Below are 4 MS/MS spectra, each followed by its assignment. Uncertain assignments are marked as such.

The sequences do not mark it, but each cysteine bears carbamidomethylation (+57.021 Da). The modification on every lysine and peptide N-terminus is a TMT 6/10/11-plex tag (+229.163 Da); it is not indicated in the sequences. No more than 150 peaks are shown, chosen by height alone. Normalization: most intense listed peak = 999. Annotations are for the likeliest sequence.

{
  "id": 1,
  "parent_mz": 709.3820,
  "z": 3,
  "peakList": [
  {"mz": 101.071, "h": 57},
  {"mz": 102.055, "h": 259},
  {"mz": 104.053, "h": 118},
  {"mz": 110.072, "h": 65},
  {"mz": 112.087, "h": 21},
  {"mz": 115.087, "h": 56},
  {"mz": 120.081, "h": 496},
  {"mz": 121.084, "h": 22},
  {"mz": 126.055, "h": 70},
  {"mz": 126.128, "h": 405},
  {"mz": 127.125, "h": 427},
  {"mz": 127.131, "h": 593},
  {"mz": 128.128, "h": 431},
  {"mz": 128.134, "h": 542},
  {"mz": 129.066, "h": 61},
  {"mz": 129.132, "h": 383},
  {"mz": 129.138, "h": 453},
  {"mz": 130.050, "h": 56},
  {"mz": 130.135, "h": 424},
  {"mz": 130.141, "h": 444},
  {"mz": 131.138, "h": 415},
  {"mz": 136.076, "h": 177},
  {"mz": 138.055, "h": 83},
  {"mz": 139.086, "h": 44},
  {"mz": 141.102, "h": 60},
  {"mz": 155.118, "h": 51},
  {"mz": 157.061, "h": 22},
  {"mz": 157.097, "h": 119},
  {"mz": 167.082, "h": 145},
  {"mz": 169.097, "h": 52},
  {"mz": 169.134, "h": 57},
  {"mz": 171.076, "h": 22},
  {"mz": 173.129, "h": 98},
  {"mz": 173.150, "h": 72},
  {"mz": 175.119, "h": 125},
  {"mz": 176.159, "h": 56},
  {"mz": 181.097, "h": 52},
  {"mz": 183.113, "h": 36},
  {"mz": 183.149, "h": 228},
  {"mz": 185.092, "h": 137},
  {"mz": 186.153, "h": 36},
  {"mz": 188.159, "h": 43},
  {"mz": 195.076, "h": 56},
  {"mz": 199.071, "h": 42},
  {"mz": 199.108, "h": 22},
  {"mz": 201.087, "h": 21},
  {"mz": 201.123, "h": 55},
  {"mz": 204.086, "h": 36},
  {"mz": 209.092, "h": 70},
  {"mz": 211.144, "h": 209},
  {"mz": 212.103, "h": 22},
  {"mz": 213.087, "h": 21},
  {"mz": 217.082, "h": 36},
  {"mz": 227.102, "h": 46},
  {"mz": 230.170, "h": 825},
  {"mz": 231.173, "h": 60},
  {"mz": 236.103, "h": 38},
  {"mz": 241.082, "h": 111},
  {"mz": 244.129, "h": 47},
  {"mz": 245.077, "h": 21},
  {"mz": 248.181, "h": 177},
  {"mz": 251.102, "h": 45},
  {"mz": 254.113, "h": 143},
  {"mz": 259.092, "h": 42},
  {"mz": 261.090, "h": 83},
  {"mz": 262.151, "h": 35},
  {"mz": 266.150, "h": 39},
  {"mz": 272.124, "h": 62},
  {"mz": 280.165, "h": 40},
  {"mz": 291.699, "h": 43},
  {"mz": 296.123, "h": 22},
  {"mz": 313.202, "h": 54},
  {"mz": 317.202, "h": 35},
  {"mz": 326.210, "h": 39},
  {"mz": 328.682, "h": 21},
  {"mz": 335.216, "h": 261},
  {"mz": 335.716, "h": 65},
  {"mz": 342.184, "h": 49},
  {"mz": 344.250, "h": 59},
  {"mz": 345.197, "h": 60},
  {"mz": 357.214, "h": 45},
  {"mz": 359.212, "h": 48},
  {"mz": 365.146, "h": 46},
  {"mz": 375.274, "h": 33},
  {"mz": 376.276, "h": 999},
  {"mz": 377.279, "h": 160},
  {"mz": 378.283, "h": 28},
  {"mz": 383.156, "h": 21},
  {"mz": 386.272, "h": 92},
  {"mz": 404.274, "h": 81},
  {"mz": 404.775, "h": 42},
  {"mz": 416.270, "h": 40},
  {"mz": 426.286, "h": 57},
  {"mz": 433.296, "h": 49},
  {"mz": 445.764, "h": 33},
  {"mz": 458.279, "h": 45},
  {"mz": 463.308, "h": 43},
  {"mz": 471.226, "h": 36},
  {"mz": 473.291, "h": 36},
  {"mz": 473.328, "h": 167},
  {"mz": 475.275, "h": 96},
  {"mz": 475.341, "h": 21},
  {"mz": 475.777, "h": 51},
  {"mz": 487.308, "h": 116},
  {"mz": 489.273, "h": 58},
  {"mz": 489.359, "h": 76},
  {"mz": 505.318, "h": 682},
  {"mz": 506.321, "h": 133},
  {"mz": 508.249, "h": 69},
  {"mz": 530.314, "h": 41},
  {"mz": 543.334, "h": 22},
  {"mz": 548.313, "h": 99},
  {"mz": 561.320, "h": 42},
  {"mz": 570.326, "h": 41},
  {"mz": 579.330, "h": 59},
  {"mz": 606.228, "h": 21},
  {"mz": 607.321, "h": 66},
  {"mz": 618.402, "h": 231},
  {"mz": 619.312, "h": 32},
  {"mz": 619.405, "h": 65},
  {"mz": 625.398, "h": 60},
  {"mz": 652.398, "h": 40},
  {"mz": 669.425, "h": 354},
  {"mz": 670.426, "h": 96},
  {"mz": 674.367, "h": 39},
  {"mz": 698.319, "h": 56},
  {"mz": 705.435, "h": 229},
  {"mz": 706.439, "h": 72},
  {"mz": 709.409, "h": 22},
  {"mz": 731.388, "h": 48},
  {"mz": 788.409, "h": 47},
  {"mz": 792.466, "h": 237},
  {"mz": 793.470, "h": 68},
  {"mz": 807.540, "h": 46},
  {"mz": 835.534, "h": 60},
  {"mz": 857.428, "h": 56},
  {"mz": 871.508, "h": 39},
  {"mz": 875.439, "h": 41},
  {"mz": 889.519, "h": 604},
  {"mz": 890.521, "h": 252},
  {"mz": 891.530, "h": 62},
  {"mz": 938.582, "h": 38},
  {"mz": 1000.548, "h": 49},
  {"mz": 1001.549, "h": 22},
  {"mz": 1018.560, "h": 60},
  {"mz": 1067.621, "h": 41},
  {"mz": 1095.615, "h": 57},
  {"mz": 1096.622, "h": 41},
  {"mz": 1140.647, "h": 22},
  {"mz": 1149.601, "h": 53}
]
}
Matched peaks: 376.276 -> y1; 505.318 -> y2; 618.402 -> y3; 705.435 -> y4; 792.466 -> y5; 889.519 -> y6; 1018.560 -> y7; 1149.601 -> y8; 386.272 -> b1; 489.273 -> b6++; 619.312 -> b8++; 487.308 -> y2-H2O; 871.508 -> y6-H2O; 1000.548 -> y7-H2O; 291.699 -> b3-H2O++; 669.425 -> b4-H3PO4; 335.216 -> b4-H3PO4++; 570.326 -> b8-H3PO4++; 254.113 -> internal-PSS-H2O; 272.124 -> internal-PSS; 342.184 -> internal-PLM; 471.226 -> internal-PLME; 102.055 -> imm. E; 104.053 -> imm. M; 112.087 -> imm. R-NH3; 230.170 -> tag ion; 126.128 -> tag reporter; 127.125 -> tag reporter; 127.131 -> tag reporter; 128.128 -> tag reporter; 128.134 -> tag reporter; 129.132 -> tag reporter; 129.138 -> tag reporter; 130.135 -> tag reporter; 130.141 -> tag reporter; 131.138 -> tag reporter; 231.173 -> tag ion 13C; 335.716 -> b4-H3PO4++ 13C; 377.279 -> y1 13C; 378.283 -> y1 13C2; 506.321 -> y2 13C; 619.405 -> y3 13C; 670.426 -> b4-H3PO4 13C; 706.439 -> y4 13C; 793.470 -> y5 13C; 890.521 -> y6 13C; 891.530 -> y6 13C2; 1001.549 -> y7-H2O 13C
Suggested sequence: RITS[Phospho]PLMEPSSIEK - 70%; else RIT[Phospho]SPLMEPSSIEK - 30%

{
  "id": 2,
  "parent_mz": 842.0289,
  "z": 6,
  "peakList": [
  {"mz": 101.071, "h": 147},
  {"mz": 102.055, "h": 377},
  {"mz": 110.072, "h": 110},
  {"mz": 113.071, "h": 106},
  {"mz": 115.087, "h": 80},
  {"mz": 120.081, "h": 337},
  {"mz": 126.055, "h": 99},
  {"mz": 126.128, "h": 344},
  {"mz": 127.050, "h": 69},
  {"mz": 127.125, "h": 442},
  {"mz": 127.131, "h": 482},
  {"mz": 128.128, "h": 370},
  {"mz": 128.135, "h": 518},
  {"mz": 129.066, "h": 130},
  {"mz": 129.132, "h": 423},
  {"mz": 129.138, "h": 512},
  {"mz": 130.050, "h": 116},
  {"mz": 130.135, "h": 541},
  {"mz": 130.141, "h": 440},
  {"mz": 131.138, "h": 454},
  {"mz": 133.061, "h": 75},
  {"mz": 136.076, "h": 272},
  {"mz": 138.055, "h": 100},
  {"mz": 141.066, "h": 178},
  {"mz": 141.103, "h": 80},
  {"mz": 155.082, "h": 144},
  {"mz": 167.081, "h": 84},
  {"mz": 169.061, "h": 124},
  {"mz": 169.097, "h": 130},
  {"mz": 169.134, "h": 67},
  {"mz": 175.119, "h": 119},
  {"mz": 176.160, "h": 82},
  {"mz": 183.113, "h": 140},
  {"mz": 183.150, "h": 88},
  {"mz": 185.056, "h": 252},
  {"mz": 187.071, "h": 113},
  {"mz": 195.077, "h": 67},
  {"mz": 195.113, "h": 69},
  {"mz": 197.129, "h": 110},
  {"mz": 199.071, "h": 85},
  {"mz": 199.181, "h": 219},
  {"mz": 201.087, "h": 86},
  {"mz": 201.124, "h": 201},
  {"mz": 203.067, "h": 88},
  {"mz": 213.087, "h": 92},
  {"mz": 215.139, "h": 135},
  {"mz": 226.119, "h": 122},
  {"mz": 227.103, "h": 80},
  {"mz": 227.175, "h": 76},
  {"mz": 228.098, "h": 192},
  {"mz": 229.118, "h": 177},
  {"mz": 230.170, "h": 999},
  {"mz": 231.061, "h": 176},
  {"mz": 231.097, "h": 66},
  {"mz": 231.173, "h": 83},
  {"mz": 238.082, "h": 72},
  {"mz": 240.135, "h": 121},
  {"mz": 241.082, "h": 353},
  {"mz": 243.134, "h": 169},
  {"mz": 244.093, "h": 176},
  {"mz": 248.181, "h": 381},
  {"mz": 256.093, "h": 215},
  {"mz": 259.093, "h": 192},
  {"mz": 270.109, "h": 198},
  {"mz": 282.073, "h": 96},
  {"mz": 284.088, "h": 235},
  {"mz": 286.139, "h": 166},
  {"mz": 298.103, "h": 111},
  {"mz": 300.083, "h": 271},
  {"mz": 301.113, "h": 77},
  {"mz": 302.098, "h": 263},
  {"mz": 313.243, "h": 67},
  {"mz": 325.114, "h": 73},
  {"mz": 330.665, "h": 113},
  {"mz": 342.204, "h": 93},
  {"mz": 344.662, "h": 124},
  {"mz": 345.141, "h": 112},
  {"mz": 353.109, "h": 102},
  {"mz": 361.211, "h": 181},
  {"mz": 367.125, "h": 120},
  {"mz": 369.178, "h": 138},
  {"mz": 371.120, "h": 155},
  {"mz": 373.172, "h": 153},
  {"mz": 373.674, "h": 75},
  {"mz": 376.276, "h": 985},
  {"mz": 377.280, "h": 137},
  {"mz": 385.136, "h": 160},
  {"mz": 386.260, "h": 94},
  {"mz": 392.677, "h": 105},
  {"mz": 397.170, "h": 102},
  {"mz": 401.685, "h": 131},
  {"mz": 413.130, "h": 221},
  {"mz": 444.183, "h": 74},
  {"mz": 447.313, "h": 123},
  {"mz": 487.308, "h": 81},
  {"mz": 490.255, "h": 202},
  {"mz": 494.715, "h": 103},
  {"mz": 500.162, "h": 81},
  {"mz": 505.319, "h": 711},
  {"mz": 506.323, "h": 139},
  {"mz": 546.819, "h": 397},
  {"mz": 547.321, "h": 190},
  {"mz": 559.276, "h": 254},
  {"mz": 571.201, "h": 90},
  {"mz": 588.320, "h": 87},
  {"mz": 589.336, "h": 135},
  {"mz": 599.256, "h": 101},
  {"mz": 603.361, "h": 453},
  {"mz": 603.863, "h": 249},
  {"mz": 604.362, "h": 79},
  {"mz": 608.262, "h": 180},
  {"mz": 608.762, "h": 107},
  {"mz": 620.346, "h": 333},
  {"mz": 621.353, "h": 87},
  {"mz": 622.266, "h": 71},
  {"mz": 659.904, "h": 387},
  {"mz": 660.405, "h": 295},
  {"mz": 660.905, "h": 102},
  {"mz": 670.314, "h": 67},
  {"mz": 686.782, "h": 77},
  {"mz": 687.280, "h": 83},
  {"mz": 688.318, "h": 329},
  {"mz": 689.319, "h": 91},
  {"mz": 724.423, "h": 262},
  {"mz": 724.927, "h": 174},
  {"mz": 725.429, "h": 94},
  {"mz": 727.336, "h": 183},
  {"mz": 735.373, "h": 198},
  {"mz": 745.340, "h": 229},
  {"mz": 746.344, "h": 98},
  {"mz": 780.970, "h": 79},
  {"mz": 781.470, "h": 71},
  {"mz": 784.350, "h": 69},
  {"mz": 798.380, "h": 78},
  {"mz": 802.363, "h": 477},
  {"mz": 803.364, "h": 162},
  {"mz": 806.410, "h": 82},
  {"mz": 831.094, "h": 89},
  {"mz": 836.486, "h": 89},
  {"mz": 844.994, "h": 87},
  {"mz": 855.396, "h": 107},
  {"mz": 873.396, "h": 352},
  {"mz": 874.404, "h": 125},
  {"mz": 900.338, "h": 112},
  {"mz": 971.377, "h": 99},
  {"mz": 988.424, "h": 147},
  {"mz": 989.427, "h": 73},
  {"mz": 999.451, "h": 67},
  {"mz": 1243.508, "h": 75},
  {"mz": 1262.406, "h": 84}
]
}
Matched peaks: nothing assigned
Suggested sequence: no reliable match

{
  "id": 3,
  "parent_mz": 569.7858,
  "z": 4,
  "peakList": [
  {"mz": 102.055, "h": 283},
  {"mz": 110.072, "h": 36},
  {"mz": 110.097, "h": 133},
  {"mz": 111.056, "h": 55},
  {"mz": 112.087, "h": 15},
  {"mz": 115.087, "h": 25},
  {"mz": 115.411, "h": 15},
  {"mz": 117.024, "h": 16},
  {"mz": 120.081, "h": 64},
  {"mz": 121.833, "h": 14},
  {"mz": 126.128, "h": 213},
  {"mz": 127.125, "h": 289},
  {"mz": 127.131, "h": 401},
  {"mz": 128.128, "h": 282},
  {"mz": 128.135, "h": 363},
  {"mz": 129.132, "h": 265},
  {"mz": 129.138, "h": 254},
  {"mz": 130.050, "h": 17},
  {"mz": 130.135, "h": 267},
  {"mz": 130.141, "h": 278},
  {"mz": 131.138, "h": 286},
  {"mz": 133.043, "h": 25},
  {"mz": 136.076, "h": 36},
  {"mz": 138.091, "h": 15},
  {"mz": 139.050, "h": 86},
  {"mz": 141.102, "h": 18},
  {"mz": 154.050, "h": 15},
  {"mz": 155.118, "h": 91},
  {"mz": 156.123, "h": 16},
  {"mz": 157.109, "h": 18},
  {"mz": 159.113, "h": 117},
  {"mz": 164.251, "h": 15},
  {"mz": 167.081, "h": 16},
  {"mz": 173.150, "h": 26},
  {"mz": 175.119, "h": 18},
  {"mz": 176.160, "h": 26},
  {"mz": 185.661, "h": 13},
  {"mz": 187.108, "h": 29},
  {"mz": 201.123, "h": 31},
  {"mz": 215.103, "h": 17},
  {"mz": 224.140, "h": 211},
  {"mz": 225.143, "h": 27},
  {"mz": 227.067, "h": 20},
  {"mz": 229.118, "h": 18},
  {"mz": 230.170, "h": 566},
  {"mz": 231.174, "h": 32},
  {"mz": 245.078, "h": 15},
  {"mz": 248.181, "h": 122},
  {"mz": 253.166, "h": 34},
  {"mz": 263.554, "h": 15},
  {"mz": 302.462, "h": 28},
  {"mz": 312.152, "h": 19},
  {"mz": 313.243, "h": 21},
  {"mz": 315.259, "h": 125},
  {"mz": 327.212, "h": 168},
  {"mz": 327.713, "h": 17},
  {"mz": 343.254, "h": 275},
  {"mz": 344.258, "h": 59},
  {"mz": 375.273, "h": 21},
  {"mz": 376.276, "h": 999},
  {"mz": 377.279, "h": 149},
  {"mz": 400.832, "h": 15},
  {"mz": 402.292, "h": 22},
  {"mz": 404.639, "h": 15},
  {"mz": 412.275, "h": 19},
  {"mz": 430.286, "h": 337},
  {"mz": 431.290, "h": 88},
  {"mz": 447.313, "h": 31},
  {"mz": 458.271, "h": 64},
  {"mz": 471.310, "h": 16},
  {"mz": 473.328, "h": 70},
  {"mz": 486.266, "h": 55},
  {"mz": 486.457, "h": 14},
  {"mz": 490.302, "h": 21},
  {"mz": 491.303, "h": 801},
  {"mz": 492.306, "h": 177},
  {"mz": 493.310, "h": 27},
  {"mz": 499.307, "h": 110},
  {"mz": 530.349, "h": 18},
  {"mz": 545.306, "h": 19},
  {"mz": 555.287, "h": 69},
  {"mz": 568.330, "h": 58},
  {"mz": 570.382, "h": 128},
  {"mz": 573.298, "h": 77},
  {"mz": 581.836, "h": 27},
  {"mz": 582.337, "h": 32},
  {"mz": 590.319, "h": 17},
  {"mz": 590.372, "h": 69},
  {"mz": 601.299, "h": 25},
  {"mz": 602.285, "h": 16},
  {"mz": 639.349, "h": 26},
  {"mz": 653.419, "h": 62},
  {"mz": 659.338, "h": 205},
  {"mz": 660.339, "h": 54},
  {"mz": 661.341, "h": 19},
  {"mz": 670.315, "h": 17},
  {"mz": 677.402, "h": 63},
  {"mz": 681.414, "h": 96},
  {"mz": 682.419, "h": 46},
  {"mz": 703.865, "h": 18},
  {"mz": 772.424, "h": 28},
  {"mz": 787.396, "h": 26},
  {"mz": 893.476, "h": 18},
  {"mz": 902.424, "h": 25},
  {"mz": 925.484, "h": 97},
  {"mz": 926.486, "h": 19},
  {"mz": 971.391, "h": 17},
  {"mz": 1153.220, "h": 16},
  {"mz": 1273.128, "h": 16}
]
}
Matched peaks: 376.276 -> y1; 491.303 -> y2; 590.372 -> y3; 677.402 -> y4; 893.476 -> y6; 581.836 -> y8++; 639.349 -> y9++; 703.865 -> y10++; 343.254 -> b1; 430.286 -> b2; 590.319 -> b3; 412.275 -> b2-H2O; 659.338 -> b4-H3PO4; 772.424 -> b5-H3PO4; 315.259 -> a1; 402.292 -> a2; 159.113 -> internal-SV-CO; 187.108 -> internal-SV; 201.123 -> internal-DL-CO; 215.103 -> internal-VD; 227.067 -> internal-ED-H2O; 229.118 -> internal-DL; 245.078 -> internal-ED; 486.266 -> internal-LRSE; 102.055 -> imm. E; 112.087 -> imm. R-NH3; 133.043 -> imm. C(cam); 230.170 -> tag ion; 126.128 -> tag reporter; 127.125 -> tag reporter; 127.131 -> tag reporter; 128.128 -> tag reporter; 128.135 -> tag reporter; 129.132 -> tag reporter; 129.138 -> tag reporter; 130.135 -> tag reporter; 130.141 -> tag reporter; 131.138 -> tag reporter; 231.174 -> tag ion 13C; 344.258 -> b1 13C; 377.279 -> y1 13C; 431.290 -> b2 13C; 492.306 -> y2 13C; 493.310 -> y2 13C2; 582.337 -> y8++ 13C; 660.339 -> b4-H3PO4 13C; 661.341 -> b4-H3PO4 13C2
Suggested sequence: LSCS[Phospho]LEDLRSESVDK - 99%
Mods: phosphorylation on S4
Chemical formula: C86[13C]8H161N22[15N]2O36PS
Share of listed intensity explained: 74%

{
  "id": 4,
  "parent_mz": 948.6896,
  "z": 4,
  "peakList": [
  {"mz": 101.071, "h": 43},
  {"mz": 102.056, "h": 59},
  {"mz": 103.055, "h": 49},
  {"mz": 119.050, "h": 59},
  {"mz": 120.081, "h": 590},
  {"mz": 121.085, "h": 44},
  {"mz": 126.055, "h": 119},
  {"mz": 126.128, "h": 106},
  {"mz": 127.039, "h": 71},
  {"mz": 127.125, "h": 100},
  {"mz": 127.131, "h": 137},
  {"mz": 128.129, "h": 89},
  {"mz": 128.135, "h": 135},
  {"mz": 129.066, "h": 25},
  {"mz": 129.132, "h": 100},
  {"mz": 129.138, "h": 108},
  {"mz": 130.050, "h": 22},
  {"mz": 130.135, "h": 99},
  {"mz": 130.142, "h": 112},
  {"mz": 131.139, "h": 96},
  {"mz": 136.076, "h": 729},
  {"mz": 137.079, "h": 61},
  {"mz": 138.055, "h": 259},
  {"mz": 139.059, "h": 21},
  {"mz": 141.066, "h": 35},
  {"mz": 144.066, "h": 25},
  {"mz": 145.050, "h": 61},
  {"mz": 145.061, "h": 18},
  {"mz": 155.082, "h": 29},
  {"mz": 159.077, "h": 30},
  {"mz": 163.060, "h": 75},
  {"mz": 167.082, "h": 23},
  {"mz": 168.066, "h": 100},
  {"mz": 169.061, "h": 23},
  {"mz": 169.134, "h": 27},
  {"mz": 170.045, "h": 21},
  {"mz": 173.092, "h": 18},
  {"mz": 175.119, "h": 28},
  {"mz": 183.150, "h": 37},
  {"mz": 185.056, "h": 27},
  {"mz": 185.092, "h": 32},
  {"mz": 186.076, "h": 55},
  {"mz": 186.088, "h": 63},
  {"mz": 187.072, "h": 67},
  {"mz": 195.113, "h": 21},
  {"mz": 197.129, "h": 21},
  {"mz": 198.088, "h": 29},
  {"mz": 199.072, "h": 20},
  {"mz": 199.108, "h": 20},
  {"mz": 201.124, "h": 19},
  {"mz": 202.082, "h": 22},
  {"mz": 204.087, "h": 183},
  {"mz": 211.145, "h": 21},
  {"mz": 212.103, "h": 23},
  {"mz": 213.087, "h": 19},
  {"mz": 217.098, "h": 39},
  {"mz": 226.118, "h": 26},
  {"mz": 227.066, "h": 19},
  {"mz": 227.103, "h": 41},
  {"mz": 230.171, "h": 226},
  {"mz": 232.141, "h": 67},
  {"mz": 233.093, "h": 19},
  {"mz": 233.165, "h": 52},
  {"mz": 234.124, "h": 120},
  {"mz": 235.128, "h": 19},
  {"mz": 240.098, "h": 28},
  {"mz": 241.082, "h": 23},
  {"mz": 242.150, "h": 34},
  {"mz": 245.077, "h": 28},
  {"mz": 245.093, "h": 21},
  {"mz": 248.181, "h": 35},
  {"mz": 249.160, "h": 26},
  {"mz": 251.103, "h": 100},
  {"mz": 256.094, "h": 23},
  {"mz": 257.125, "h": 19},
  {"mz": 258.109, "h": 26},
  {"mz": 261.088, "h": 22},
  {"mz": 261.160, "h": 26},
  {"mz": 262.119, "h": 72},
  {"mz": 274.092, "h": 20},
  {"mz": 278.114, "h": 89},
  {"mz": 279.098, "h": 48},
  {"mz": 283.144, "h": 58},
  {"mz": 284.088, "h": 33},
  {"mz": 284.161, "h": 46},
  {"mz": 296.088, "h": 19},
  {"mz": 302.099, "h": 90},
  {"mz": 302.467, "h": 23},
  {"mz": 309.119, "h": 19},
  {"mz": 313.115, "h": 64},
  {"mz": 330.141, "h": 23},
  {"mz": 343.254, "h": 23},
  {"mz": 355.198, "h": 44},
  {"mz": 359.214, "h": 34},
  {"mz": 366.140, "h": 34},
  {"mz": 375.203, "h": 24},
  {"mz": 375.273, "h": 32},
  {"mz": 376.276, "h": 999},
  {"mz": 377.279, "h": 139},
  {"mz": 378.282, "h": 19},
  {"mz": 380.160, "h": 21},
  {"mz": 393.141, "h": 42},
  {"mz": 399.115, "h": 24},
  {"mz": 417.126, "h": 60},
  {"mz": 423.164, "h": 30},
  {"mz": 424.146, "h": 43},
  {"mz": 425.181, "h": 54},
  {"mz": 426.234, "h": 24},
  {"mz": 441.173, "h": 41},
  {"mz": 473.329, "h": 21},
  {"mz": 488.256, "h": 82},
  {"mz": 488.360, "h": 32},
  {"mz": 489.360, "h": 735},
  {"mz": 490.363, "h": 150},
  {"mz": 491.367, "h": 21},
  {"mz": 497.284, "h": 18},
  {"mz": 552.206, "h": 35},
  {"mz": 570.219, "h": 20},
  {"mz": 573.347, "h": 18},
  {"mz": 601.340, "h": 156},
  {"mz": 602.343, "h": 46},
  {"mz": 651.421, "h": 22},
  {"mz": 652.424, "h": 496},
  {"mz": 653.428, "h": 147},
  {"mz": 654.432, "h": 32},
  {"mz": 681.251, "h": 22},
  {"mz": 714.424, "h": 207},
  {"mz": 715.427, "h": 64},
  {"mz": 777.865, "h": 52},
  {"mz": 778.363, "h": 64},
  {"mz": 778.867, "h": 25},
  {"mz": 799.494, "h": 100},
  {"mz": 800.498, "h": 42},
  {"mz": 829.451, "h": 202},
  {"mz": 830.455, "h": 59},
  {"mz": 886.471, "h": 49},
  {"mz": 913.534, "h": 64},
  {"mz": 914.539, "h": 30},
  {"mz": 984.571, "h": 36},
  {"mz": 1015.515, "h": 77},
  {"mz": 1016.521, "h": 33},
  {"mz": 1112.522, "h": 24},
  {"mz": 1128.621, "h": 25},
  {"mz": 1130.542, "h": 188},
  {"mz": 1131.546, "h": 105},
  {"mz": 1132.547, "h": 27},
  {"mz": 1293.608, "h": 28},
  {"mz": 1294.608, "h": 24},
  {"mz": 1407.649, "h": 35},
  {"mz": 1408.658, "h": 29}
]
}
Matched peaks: 376.276 -> y1; 489.360 -> y2; 652.424 -> y3; 799.494 -> y4; 913.534 -> y5; 984.571 -> y6; 1128.621 -> y8; 359.214 -> b1; 488.256 -> b2; 601.340 -> b3; 714.424 -> b4; 829.451 -> b5; 886.471 -> b6; 1015.515 -> b7; 1130.542 -> b8; 1293.608 -> b9; 1407.649 -> b10; 1112.522 -> b8-H2O; 573.347 -> a3; 129.066 -> internal-GA; 141.066 -> internal-AS-H2O; 145.061 -> internal-GS; 159.077 -> internal-AS; 169.061 -> internal-GE-H2O; 186.088 -> internal-QG; 187.072 -> internal-GE; 227.066 -> internal-ED-H2O; 233.165 -> internal-FL-CO; 234.124 -> internal-NF-CO; 240.098 -> internal-QE-H2O; 242.150 -> internal-LQ; 245.077 -> internal-ED; 251.103 -> internal-DY-CO; 257.125 -> internal-QGA; 258.109 -> internal-QE; 261.160 -> internal-FL; 262.119 -> internal-NF; 278.114 -> internal-YN; 279.098 -> internal-DY; 284.088 -> internal-DGE-H2O; 302.099 -> internal-DGE; 330.141 -> internal-NGSA; 375.203 -> internal-NFL; 393.141 -> internal-DYN; 417.126 -> internal-DGED; 425.181 -> internal-YNF; 101.071 -> imm. Q; 102.056 -> imm. E; 120.081 -> imm. F; 136.076 -> imm. Y; 230.171 -> tag ion; 126.128 -> tag reporter; 127.125 -> tag reporter; 127.131 -> tag reporter; 128.129 -> tag reporter; 128.135 -> tag reporter; 129.132 -> tag reporter; 129.138 -> tag reporter; 130.135 -> tag reporter; 130.142 -> tag reporter; 131.139 -> tag reporter; 121.085 -> imm. F 13C; 137.079 -> imm. Y 13C; 235.128 -> internal-NF-CO 13C; 377.279 -> y1 13C; 378.282 -> y1 13C2; 490.363 -> y2 13C; 491.367 -> y2 13C2; 602.343 -> b3 13C; 653.428 -> y3 13C; 654.432 -> y3 13C2; 715.427 -> b4 13C; 800.498 -> y4 13C; 830.455 -> b5 13C; 914.539 -> y5 13C; 1016.521 -> b7 13C; 1131.546 -> b8 13C; 1132.547 -> b8 13C2; 1294.608 -> b9 13C; 1408.658 -> b10 13C
Suggested sequence: EELLDGEDYNFLQGASDQES[Phospho]NGSANFYIK - 45%; else EELLDGEDYNFLQGAS[Phospho]DQESNGSANFYIK - 45%; else EELLDGEDYNFLQGASDQESNGS[Phospho]ANFYIK - 5%

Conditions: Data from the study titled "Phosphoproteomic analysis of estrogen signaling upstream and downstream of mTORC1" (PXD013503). Species of origin: Homo sapiens. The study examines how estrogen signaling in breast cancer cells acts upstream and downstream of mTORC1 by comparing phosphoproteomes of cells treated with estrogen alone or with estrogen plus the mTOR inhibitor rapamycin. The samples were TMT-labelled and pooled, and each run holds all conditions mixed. Acquisition was done on Q Exactive.